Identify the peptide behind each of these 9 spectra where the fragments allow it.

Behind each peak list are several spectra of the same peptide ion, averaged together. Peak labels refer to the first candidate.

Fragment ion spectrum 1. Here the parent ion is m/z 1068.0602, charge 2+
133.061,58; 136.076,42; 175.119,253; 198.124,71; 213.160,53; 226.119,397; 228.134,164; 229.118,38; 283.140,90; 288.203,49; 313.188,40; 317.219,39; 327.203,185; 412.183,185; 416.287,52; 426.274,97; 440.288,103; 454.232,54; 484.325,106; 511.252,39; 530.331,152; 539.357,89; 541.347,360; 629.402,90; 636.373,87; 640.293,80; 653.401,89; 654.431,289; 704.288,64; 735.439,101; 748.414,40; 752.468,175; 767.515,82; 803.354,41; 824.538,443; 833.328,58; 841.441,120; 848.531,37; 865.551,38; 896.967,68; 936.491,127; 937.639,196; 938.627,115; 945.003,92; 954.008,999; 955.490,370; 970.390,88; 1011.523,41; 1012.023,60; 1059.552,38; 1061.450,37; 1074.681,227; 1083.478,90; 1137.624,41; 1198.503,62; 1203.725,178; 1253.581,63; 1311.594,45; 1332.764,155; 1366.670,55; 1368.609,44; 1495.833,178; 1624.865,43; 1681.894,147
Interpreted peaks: 175.12 = y1 +R; 288.20 = y2 +I; 484.33 = y4 +PV; 541.35 = y5 +G; 654.43 = y6 +L; 767.52 = y7 +I; 824.54 = y8 +G; 1074.68 = y10 +HL; 1203.73 = y11 +E; 1332.76 = y12 +E; 1495.83 = y13 +Y; 748.41 = y13^2; 1624.87 = y14 +E; 1681.89 = y15 +G; 954.01 = y17^2 +PQ; 1011.52 = y18^2 +D; 229.12 = b2 +LD; 454.23 = b4 +PQ; 511.25 = b5 +G; 640.29 = b6 +E; 803.35 = b7 +Y; 1061.45 = b9 +EE; 1198.50 = b10 +H; 1311.59 = b11 +L; 1368.61 = b12 +G; 896.97 = y16-17^2; 945.00 = y17-18^2; 1059.55 = precursor-17^2; 198.12 = internal PQ-28; 213.16 = internal VI; 226.12 = internal PQ; 283.14 = internal PQG; 412.18 = internal PQGE; 704.29 = internal PQGEYE; 136.08 = Imm-Y; 1012.02 = y18^2 iso1
Interpretation: LDPQGEYEEHLGILGPVIR (prob. 0.99)
Intensity explained: 64%

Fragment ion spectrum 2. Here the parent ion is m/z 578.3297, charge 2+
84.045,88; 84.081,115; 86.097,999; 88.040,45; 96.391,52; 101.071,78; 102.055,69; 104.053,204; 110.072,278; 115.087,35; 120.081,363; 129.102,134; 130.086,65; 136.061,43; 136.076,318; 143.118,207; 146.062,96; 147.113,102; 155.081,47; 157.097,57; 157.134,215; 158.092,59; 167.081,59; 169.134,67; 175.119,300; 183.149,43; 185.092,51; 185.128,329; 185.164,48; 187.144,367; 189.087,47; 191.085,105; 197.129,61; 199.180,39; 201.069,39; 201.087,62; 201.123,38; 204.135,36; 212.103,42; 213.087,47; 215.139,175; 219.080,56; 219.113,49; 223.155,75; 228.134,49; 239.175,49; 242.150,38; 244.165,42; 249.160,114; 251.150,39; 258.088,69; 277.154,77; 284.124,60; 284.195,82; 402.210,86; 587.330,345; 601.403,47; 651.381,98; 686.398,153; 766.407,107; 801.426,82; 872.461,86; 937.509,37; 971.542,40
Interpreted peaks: 175.12 = y1 +R; 587.33 = y5; 686.40 = y6 +V; 801.43 = y7 +D; 872.46 = y8 +A; 185.13 = b2 +LA; 284.20 = b3 +V; 158.09 = y1-17; 402.21 = y3-17; 157.13 = a2; 169.13 = internal VP-28; 197.13 = internal VP; 242.15 = internal AVA; 86.10 = Imm-L/I; 88.04 = Imm-D; 120.08 = Imm-F
Interpretation: LAVADVPAPFR (prob. 0.99)
Intensity explained: 44%
Protein's organism: Escherichia coli

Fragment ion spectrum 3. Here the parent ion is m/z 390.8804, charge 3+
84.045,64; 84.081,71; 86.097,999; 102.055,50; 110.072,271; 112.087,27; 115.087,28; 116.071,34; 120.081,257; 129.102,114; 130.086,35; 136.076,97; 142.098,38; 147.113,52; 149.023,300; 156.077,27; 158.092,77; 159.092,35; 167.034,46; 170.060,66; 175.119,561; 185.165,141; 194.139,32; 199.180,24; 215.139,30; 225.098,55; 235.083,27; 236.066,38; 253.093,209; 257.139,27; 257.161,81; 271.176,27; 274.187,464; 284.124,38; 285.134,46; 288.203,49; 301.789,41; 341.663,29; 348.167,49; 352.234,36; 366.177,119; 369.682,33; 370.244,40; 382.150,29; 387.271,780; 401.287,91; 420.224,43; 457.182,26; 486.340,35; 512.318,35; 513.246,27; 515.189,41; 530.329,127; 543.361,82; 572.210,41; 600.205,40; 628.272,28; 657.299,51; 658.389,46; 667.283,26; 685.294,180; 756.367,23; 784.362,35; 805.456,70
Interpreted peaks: 175.12 = y1 +R; 274.19 = y2 +V; 387.27 = y3 +L; 194.14 = y3^2; 486.34 = y4 +V; 543.36 = y5 +G; 658.39 = y6 +D; 805.46 = y7 +F; 366.18 = b3 +LDH; 513.25 = b4 +F; 628.27 = b5 +D; 685.29 = b6 +G; 784.36 = b7 +V; 158.09 = y1-17; 257.16 = y2-17; 370.24 = y3-17; 348.17 = b3-18; 667.28 = b6-18; 657.30 = a6; 756.37 = a7; 225.10 = internal DH-28; 253.09 = internal DH; 257.14 = internal HF-28; 285.13 = internal HF; 457.18 = internal HFDG; 515.19 = internal DHFD; 86.10 = Imm-L/I; 110.07 = Imm-H; 112.09 = Imm-R-17; 120.08 = Imm-F
Interpretation: LDHFDGVLVR (prob. 0.99)
Intensity explained: 71%
Protein's organism: Escherichia coli

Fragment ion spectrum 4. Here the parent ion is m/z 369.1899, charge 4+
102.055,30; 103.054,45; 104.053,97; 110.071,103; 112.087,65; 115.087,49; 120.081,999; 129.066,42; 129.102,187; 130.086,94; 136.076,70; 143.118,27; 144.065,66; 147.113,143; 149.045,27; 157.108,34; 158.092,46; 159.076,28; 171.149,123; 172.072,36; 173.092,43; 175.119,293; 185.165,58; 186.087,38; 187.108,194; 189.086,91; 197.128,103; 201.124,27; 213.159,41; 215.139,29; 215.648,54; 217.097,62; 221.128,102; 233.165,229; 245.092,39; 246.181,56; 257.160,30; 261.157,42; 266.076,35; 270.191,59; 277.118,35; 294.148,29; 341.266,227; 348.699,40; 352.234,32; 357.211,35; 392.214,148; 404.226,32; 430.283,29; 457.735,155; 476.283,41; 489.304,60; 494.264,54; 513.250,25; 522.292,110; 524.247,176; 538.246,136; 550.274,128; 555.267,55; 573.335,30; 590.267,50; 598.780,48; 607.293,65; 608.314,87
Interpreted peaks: 175.12 = y1 +R; 430.28 = y3 +VR; 215.65 = y3^2; 348.70 = y5^2 +HE; 392.21 = y6^2 +S; 457.74 = y7^2 +M; 550.27 = y9^2 +GQ; 607.29 = y10^2 +N; 261.16 = b2 +LF; 157.11 = y1-18; 158.09 = y1-17; 513.25 = y8-17^2; 598.78 = y10-17^2; 233.17 = a2; 172.07 = internal NG; 186.09 = internal GQ; 102.06 = Imm-E; 104.05 = Imm-M; 110.07 = Imm-H; 112.09 = Imm-R-17; 120.08 = Imm-F
Interpretation: LFNGQMSHEVRR (prob. 0.99)
Intensity explained: 47%
Protein's organism: Escherichia coli

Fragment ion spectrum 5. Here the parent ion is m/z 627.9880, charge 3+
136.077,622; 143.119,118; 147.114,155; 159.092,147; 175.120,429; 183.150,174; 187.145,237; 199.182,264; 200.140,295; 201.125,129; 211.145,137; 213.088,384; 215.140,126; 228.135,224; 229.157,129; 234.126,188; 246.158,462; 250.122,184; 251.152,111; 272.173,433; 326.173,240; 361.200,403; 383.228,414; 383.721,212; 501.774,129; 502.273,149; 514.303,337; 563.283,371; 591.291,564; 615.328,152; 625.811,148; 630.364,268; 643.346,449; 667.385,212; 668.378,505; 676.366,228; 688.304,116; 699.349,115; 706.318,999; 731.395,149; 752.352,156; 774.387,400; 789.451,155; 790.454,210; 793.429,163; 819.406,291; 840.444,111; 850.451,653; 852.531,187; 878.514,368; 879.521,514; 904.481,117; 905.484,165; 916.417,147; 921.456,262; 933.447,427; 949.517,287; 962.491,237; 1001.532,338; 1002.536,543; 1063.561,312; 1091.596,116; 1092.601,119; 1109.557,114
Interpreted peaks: 175.12 = y1 +R; 361.20 = y2 +W; 591.29 = y4 +TE; 706.32 = y5 +D; 819.41 = y6 +I; 933.45 = y7 +N; 630.36 = b6; 793.43 = b7 +Y; 850.45 = b8 +G; 949.52 = b9 +V; 1063.56 = b10 +N; 688.30 = y5-18; 916.42 = y7-17; 136.08 = Imm-Y; 159.09 = Imm-W
Interpretation: KGPFSLYGVNIDTEWR (prob. 0.99)
Intensity explained: 33%
Protein's organism: Escherichia coli

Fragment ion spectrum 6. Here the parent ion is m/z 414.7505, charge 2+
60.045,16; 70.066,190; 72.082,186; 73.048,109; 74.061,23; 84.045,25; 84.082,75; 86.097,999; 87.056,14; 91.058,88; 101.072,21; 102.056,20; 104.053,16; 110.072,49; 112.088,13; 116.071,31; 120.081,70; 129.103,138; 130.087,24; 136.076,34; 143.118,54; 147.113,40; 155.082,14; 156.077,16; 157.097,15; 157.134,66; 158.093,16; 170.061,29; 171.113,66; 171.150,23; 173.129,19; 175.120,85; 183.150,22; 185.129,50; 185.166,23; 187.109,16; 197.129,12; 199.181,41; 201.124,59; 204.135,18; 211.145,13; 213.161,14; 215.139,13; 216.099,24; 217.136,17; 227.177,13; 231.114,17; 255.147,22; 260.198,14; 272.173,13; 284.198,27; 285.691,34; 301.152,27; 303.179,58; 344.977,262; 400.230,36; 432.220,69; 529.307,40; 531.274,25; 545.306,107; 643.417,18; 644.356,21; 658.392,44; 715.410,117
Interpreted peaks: 175.12 = y1 +R; 303.18 = y2 +Q; 432.22 = y3 +E; 545.31 = y4 +L; 658.39 = y5 +L; 715.41 = y6 +G; 171.11 = b2 +LG; 284.20 = b3 +L; 158.09 = y1-17; 143.12 = a2; 199.18 = internal LL-28; 227.18 = internal LL; 84.05 = Imm-E-18; 86.10 = Imm-L/I; 101.07 = Imm-Q; 102.06 = Imm-E; 112.09 = Imm-R-17
Interpretation: LGLLEQR (prob. 0.99)
Intensity explained: 46%
Protein's organism: Escherichia coli

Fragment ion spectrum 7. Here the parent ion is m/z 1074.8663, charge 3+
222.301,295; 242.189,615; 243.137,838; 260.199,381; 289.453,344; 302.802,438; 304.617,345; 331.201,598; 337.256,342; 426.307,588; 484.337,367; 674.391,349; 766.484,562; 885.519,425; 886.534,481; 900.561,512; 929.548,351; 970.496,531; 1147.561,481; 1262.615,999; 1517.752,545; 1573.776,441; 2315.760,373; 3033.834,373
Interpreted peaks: 260.20 = y2 +IK; 674.39 = y5 +REE; 900.56 = y7 +II; 1517.75 = y12; 1147.56 = y18^2; 242.19 = b2 +KL; 426.31 = b4 +IA; 766.48 = b8; 929.55 = b9 +Y; 337.26 = b3-18; 243.14 = internal EI
Interpretation: KLIAGPSVYIC[Carbamidomethyl]DEC[Carbamidomethyl]VDLC[Carbamidomethyl]NDIIREEIK (prob. 0.90)
Intensity explained: 48%
Protein's organism: Escherichia coli

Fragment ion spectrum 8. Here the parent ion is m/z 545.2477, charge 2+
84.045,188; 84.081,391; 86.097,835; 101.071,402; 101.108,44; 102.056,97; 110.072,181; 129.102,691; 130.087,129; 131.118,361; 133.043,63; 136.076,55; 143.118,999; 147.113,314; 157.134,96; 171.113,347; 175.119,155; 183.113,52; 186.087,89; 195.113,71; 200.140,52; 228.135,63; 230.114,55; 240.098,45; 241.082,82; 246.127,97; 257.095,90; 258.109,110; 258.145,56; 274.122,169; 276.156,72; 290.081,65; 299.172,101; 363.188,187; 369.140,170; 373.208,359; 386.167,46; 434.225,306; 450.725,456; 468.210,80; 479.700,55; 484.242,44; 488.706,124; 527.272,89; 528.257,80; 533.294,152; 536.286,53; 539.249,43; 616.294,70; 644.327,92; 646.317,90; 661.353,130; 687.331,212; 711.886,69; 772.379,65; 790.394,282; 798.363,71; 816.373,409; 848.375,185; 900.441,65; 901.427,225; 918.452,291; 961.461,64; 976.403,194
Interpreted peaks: 147.11 = y1 +K; 276.16 = y2 +E; 373.21 = y3 +P; 616.29 = y5 +NE; 687.33 = y6 +A; 816.37 = y7 +E; 976.40 = y8 +C[Carbamidomethyl]; 488.71 = y8^2; 274.12 = b2 +LC[Carbamidomethyl]; 129.10 = y1-18; 130.09 = y1-17; 258.15 = y2-18; 484.24 = y4-18; 798.36 = y7-18; 479.70 = y8-18^2; 246.13 = a2; 84.05 = Imm-E-18; 84.08 = Imm-K-17; 86.10 = Imm-L/I; 101.11 = Imm-K; 102.06 = Imm-E; 133.04 = Imm-C(cam)
Interpretation: LC[Carbamidomethyl]EANEPEK (prob. 0.99)
Intensity explained: 41%
Protein's organism: Escherichia coli

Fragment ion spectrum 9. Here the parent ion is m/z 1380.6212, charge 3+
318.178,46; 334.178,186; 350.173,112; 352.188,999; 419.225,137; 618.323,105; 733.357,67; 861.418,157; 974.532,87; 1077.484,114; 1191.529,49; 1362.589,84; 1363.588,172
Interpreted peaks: 419.23 = y4; 618.32 = y6 +AQ; 733.36 = y7 +D; 1077.48 = y11; 1191.53 = y12 +N; 1363.59 = y14 +GN[Deamidated]; 318.18 = b3 +LGF; 974.53 = b9
Interpretation: LGFKGETQINSDLTGYGQWEYNFQGN[Deamidated]NSEGADAQTGNK (prob. 0.25) / LGFKGETQINSDLTGYGQWEYN[Deamidated]FQGNNSEGADAQTGNK (prob. 0.15) / LGFKGETQINSDLTGYGQWEYNFQGNN[Deamidated]SEGADAQTGNK (prob. 0.10) / LGFKGETQIN[Deamidated]SDLTGYGQWEYNFQGNNSEGADAQTGNK (prob. 0.10)

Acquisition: The sample analysed here came from Escherichia coli. Fragmentation was carried out by HCD.